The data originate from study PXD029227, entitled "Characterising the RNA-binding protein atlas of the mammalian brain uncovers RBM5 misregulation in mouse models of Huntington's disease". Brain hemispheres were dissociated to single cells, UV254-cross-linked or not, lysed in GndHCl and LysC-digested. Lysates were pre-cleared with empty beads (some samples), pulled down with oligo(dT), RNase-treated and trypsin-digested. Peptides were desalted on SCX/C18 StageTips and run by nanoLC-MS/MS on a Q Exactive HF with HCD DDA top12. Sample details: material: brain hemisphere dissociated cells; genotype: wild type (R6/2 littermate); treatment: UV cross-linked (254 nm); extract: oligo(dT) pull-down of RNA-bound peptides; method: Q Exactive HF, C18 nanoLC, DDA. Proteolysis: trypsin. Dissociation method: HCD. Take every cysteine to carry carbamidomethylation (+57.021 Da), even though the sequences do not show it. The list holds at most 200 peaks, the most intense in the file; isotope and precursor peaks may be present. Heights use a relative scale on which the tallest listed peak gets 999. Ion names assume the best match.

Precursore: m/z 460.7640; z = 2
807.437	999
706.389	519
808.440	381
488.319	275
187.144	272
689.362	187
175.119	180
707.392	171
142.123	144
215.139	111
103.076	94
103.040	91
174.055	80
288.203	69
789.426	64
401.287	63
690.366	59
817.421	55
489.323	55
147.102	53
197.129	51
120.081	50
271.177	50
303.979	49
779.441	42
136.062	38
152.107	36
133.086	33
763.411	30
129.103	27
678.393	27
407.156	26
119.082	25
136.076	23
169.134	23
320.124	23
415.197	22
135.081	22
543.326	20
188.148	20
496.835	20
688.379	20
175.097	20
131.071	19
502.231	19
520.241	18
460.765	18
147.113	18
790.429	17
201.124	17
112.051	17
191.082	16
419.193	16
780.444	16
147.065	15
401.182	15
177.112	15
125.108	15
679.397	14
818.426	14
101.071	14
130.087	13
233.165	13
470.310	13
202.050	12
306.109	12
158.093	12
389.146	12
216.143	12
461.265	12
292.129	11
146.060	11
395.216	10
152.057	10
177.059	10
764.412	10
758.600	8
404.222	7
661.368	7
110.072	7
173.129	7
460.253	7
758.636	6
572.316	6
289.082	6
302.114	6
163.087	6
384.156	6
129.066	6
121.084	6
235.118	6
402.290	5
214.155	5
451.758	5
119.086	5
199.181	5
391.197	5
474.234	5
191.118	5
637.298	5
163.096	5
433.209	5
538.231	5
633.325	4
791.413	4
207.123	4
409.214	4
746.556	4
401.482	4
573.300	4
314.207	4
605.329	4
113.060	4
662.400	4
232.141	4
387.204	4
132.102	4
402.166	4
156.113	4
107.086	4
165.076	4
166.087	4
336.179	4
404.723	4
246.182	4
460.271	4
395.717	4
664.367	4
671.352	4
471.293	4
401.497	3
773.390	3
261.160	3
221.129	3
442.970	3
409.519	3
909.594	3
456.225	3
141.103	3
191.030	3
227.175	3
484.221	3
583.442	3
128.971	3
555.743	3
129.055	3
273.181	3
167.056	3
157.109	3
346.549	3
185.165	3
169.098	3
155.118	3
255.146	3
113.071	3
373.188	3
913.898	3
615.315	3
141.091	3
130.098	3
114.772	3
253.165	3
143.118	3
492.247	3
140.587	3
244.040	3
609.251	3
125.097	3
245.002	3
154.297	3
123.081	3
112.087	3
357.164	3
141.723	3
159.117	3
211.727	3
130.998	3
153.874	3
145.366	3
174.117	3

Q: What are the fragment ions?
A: 175.119 -> y1, 288.203 -> y2, 401.287 -> y3, 488.319 -> y4, 706.389 -> y5, 807.437 -> y6, 404.222 -> y6++, 215.139 -> b2, 433.209 -> b3, 520.241 -> b4, 633.325 -> b5, 157.109 -> y1-H2O, 158.093 -> y1-NH3, 271.177 -> y2-NH3, 470.310 -> y4-H2O, 471.293 -> y4-NH3, 688.379 -> y5-H2O, 689.362 -> y5-NH3, 789.426 -> y6-H2O, 395.216 -> y6-H2O++, 197.129 -> b2-H2O, 415.197 -> b3-H2O, 502.231 -> b4-H2O, 615.315 -> b5-H2O, 187.144 -> a2, 492.247 -> a4, 605.329 -> a5, 451.758 -> p-H2O++, 460.765 -> p++, 173.129 -> internal-SI-CO, 199.181 -> internal-II-CO, 201.124 -> internal-SI, 227.175 -> internal-II, 292.129 -> internal-TW(+31.99)-CO, 302.114 -> internal-TW(+31.99)-H2O, 306.109 -> internal-W(+31.99)S, 314.207 -> internal-SII, 320.124 -> internal-TW(+31.99), 389.146 -> internal-TW(+31.99)S-H2O, 401.182 -> internal-W(+31.99)SI-H2O, 407.156 -> internal-TW(+31.99)S, 419.193 -> internal-W(+31.99)SI, 112.087 -> immonium R-NH3, 188.148 -> a2 13C, 216.143 -> b2 13C, 395.717 -> y6-H2O++ 13C, 404.723 -> y6++ 13C, 461.265 -> p++ 13C, 489.323 -> y4 13C, 690.366 -> y5-NH3 13C, 707.392 -> y5 13C, 790.429 -> y6-H2O 13C, 808.440 -> y6 13C

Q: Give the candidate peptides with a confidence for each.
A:
- ITW(+31.99)SIIR, probability 90%

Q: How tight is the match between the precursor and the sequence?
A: The mass error is +0.8 ppm, as the calculated m/z is 460.7636.

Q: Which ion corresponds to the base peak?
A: The peak at m/z 807.437 belongs to y6, i.e. the last 6 residues (TWSIIR), charge 1+.

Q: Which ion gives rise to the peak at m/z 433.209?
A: The peak at m/z 433.209 is b3: the first 3 residues (ITW), charge 1+.

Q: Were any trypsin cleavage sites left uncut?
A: No site was missed.